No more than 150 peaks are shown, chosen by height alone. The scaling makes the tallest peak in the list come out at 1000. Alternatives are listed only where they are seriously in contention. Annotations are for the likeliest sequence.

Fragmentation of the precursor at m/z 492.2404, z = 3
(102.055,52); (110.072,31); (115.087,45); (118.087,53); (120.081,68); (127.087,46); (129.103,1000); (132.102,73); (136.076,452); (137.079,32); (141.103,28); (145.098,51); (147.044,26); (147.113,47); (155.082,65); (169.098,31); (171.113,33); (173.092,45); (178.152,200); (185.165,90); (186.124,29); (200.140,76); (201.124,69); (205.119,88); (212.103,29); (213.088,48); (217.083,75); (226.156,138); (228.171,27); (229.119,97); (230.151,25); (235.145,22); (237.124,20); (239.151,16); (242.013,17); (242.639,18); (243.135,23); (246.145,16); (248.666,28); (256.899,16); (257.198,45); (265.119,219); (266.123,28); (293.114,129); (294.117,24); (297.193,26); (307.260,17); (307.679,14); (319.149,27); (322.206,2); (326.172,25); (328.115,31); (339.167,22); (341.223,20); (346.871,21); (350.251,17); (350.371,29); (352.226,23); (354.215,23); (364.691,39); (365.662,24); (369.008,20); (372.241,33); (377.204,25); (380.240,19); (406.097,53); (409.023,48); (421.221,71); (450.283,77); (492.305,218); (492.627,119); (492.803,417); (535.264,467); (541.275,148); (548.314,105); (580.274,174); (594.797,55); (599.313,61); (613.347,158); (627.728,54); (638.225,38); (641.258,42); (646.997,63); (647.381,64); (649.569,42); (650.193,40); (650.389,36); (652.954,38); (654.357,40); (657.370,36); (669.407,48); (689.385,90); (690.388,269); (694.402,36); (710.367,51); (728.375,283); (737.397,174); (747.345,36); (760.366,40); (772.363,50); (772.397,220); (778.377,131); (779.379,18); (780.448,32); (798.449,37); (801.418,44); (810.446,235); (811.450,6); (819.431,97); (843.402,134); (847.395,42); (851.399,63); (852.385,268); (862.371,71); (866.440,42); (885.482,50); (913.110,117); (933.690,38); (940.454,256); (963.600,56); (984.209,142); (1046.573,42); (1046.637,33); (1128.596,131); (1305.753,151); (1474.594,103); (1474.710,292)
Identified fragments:
- y1-H2O+, 129.103
- b4+, 535.264
- imm(Y), 136.076
- precursor+, 1474.710
- y5+, 728.375
- y7+, 940.454
- y4+, 613.347
- y6+, 843.402
- y3+, 450.283
- b3+, 421.221
- b7+, 862.371
- imm(F), 120.081
- y5-H2O+, 710.367
- y1+, 147.113
- y5++, 364.691
- b6+, 747.345
- imm(Y) iso1, 137.079
- int PDD, 328.115
- b6-NH3++, 365.662
Call: RTYNPDDYFRK, very high
Monoisotopic mass: 1473.7001 Da
Error: -0.5 ppm
Matched intensity: 33%
Bond coverage: 7 of 10
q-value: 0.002
Protein match: Synaptotagmin-17 (SYT17, Q9BSW7)
Location: 146-156
Protein's organism: Homo sapiens
Neutral mass: 1473.699 Da
Order not shown by the fragments: R1-Y3, F9-R10

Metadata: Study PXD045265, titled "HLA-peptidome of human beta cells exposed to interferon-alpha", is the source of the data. Taxon: Homo sapiens. Immunopeptidomics of the human ECN90 beta-cell line, resting or exposed to interferon-alpha, to see how the cytokine changes the HLA class I peptide repertoire. Only interferon-alpha-treated runs are present in this subset, with biological replicates split into odd and even HPLC fractions. The sample: strain: ECN90 beta-cell line; material: pancreatic beta cells; treatment: interferon-alpha; fraction: even HPLC fractions pool. The experiment did not involve protease digestion of the sample. Spectra from Q Exactive HF.